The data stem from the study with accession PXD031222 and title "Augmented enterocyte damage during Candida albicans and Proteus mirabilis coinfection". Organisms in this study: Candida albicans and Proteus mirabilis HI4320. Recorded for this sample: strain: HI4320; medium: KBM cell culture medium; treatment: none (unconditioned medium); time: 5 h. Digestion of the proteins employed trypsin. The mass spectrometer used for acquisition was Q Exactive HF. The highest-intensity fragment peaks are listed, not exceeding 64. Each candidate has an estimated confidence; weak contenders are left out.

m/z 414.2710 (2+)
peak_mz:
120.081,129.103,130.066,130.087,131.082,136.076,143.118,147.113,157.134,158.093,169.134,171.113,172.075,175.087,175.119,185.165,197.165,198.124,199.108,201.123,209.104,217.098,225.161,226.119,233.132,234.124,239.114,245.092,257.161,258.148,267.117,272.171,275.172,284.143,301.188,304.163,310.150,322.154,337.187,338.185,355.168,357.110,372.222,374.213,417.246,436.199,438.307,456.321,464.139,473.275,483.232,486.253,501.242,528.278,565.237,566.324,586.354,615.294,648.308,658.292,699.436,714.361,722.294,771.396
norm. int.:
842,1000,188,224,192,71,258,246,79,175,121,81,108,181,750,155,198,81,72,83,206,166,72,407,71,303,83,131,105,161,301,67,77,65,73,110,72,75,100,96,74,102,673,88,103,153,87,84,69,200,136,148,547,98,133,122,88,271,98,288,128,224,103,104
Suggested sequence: KLLTPQK [0.99]
Modifications: none
Formula: C38H70N10O10
Calculated mass: 826.5276 Da
Precursor mass error: -0.2 ppm
Share of listed intensity explained: 26%
Protein: Cell division protein ZipA (zipA, B4EZR3)
Protein positions: 329-335
Organism: Proteus mirabilis
Observed mass: 826.527 Da
Fragment matches: 129.103 is y1-H2O, 130.087 is y1-NH3, 147.113 is y1, 225.161 is b2-NH3, 257.161 is y2-H2O, 258.148 is y2-NH3, 275.172 is y2, 372.222 is y3, 438.307 is b4-H2O, 456.321 is b4, 473.275 is y4, 586.354 is y5, 699.436 is y6